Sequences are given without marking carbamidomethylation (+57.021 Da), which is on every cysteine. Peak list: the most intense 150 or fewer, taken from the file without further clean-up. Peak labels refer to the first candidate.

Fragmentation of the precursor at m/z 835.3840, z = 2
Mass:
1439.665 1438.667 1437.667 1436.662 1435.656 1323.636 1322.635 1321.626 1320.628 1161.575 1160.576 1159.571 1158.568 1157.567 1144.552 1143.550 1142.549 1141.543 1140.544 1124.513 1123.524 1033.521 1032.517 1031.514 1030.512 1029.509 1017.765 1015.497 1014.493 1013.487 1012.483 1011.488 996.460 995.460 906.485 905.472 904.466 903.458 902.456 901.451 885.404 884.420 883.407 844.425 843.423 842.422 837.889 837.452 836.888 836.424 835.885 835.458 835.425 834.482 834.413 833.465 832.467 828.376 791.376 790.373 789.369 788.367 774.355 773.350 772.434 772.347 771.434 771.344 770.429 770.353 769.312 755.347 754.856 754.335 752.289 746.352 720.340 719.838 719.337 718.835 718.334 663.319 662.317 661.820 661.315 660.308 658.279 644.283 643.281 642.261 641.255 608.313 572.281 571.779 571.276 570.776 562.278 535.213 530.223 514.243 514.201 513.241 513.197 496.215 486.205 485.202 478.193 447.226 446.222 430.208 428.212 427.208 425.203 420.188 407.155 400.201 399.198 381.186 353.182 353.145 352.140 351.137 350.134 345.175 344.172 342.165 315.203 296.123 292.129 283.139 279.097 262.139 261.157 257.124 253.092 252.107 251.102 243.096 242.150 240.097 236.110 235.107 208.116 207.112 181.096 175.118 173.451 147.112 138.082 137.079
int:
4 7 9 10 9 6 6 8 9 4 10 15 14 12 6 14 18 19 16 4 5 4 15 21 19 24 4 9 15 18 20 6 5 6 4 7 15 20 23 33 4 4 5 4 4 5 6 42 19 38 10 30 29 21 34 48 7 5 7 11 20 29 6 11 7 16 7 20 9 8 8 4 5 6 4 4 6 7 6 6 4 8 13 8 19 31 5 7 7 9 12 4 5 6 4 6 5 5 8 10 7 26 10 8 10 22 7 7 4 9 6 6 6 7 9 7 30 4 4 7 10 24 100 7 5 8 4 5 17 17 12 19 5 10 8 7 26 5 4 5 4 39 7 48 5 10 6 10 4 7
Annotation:
147.11: y1
262.14: y2
399.20: y3
513.24: y4
660.31: y5
788.37: y6
901.45: y7
1029.51: y8
1157.57: y9
1320.63: y10
1435.66: y11
718.33: y11(2+)
235.11: b2
350.13: b3
513.20: b4
641.26: b5
769.31: b6
381.19: y3-18
496.22: y4-17
643.28: y5-17
770.35: y6-18
771.34: y6-17
1012.48: y8-17
1140.54: y9-17
570.78: y9-17(2+)
752.29: b6-17
207.11: a2
485.20: a4
242.15: int(QI)
251.10: int(DY-28)
252.11: int(NH)
253.09: int(HD)
257.12: int(QQ)
279.10: int(DY)
292.13: int(YQ)
407.16: int(DYQ)
420.19: int(YQQ)
478.19: int(ADYQ)
514.20: int(FNHD)
535.21: int(DYQQ)
208.12: a2+i
236.11: b2+i
351.14: b3+i
352.14: b3+2i
400.20: y3+i
486.21: a4+i
514.24: y4+i
571.28: y9-17(2+)+i
571.78: y9-17(2+)+2i
572.28: y9-17(2+)+3i
642.26: b5+i
661.32: y5+i
662.32: y5+2i
663.32: y5+3i
718.84: y11(2+)+i
719.34: y11(2+)+2i
719.84: y11(2+)+3i
772.35: y6-17+i
773.35: y6-17+2i
774.36: y6-17+3i
789.37: y6+i
790.37: y6+2i
791.38: y6+3i
902.46: y7+i
903.46: y7+2i
904.47: y7+3i
1013.49: y8-17+i
1014.49: y8-17+2i
1015.50: y8-17+3i
1030.51: y8+i
1031.51: y8+2i
1032.52: y8+3i
1141.54: y9-17+i
1142.55: y9-17+2i
1143.55: y9-17+3i
1158.57: y9+i
1159.57: y9+2i
1160.58: y9+3i
1321.63: y10+i
1322.64: y10+2i
1323.64: y10+3i
1436.66: y11+i
1437.67: y11+2i
1438.67: y11+3i
Sequence: YADYQQIQFNHDK
Chance of being right: 99%
Chemical formula: C75H104N20O24
Theoretical neutral mass: 1668.7532 Da
Precursor error: +0.1 ppm
Bond coverage: 11 of 12
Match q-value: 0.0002
Observed mass: 1668.753 Da
Order not shown by the fragments: Y1-A2

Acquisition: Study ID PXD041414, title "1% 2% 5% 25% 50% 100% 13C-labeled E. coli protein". Organism: Escherichia coli. E. coli grown in M9 with 12C/13C glucose mixes; TCA-acetone protein extraction, FASP trypsin digestion; UltiMate 3000 nanoLC with Orbitrap Fusion Tribrid, data-dependent acquisition. Conditions of this sample: material: cells; medium: M9 minimal medium with glucose; extract: TCA-acetone protein extract, FASP tryptic digest; treatment: 13C-glucose labelling; dose: 5% 13C atom abundance. Peptides were generated by digestion with trypsin. Recorded with HCD fragmentation (instrument: Orbitrap Fusion).